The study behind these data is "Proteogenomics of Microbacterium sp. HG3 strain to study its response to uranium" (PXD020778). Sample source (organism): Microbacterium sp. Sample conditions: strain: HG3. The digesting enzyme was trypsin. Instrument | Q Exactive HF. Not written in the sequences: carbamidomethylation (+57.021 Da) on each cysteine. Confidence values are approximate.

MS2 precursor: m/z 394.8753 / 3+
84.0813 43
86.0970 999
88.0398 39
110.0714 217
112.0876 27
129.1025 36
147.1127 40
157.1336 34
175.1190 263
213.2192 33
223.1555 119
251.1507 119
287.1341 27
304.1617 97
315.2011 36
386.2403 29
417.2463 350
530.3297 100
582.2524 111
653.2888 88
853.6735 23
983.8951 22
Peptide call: HIDTDAILER 75%; else HLDTDAILER 25%
Fragment assignments for the leading candidate: L/I immonium 86.10; D immonium 88.04; H immonium 110.07; R-NH3 immonium 112.09; y1 175.12; a2 223.16; b2 251.15; y2-NH3 287.13; y2 304.16; y3 417.25; y4 530.33; b5 582.25; b6 653.29